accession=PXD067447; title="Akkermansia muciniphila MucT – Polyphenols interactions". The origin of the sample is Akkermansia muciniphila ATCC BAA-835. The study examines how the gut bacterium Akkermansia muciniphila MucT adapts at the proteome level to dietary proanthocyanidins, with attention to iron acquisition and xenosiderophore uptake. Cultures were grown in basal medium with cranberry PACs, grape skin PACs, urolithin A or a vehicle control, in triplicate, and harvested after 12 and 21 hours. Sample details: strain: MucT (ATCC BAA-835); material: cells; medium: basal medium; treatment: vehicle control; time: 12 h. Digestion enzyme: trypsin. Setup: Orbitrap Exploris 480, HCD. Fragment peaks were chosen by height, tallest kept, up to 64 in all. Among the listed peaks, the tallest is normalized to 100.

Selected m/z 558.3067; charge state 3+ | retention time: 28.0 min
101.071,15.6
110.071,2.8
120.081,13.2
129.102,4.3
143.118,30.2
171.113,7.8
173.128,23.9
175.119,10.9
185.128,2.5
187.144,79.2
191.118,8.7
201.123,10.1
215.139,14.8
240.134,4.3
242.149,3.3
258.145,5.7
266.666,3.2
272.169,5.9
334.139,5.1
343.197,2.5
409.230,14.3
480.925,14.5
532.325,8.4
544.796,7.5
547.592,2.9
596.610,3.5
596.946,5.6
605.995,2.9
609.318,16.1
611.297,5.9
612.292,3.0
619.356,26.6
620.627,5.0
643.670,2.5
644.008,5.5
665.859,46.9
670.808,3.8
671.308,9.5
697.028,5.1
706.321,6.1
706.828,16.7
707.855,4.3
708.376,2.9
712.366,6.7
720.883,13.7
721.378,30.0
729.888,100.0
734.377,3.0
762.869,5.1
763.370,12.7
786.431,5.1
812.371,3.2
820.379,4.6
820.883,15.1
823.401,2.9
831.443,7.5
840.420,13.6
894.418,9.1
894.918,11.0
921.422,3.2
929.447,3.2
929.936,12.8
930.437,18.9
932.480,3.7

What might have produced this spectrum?
TLQLERTPDSPFIR
Posterior probability: 0.99

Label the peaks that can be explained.
101.07 is immonium Q; 120.08 is immonium F; 175.12 is y1; 187.14 is a2; 215.14 is b2; 242.15 is int LQ; 266.67 is y4²⁺; 343.20 is b3; 532.33 is y4; 544.80 is y9²⁺; 609.32 is y10²⁺; 619.36 is y5; 665.86 is y11²⁺; 720.88 is y12-H2O²⁺; 721.38 is y12-NH3²⁺; 729.89 is y12²⁺; 734.38 is y6; 786.43 is y13²⁺; 831.44 is y7; 932.48 is y8

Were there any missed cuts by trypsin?
1 missed: after R6.

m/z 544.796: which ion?
m/z 544.796: y9²⁺, the last 9 residues (RTPDSPFIR), charge 2+.

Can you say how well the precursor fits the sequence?
Referenced to the computed m/z of 558.3054, the error is +2.3 ppm.